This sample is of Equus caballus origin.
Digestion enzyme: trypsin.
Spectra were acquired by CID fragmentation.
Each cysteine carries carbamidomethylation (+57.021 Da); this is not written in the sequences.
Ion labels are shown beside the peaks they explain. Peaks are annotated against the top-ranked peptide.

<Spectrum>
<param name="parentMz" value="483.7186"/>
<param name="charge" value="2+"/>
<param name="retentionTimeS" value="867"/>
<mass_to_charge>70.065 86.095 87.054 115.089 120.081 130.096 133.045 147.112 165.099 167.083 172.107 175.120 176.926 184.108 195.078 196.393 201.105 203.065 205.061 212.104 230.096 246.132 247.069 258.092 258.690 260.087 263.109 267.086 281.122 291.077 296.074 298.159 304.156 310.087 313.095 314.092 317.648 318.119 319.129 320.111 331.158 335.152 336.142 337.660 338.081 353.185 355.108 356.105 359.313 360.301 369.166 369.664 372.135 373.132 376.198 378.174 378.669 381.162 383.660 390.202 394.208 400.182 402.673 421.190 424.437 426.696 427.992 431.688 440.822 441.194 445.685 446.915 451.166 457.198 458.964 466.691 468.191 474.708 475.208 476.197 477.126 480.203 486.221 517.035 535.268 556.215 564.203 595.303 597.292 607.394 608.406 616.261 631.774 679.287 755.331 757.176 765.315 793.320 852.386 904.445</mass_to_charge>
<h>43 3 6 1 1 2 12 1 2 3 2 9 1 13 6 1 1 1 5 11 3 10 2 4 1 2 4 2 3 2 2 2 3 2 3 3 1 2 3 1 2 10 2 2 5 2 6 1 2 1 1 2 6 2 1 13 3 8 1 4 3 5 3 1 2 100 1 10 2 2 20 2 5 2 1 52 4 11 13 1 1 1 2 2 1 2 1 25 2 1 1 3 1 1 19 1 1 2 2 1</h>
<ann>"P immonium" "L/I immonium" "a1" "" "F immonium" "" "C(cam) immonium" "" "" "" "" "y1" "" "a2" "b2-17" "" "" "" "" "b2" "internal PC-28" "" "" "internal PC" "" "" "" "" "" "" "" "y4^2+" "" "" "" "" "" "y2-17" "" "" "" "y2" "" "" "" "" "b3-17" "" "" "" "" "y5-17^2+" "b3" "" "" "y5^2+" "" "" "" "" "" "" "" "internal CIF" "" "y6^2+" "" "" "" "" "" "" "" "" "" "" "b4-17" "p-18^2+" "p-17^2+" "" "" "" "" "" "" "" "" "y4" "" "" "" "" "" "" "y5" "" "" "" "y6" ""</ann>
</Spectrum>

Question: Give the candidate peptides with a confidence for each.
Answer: NPCIFCR [fairly high]

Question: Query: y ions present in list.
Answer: y1, y2, y4, y5 and y6.